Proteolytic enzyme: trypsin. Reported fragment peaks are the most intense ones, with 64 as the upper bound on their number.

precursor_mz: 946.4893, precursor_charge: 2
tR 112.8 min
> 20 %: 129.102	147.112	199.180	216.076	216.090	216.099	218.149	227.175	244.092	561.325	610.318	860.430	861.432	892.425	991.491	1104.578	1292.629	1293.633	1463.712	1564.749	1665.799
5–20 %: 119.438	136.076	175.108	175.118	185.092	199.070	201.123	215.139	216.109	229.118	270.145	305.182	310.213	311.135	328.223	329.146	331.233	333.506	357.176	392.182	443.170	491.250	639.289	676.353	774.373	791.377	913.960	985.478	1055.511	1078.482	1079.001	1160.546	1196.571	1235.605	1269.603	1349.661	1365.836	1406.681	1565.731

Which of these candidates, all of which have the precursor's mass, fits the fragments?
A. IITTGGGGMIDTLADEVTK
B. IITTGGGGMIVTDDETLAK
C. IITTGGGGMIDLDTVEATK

B, i.e. IITTGGGGMIVTDDETLAK.

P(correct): 0.99
Peak identities: 147.112 = y1 | 218.149 = y2 | 331.233 = y3 | 561.325 = y5 | 676.353 = y6 | 791.377 = y7 | 892.425 = y8 | 991.491 = y9 | 1104.578 = y10 | 1292.629 = y12 | 1349.661 = y13 | 1406.681 = y14 | 1463.712 = y15 | 1564.749 = y16 | 1665.799 = y17 | 227.175 = b2 | 328.223 = b3 | 129.102 = y1-H2O | 201.123 = y2-NH3 | 774.373 = y16-NH3++ | 310.213 = b3-H2O | 199.180 = a2 | 215.139 = int(IT) | 216.099 = int(TGG) | 1293.633 = y12 isotope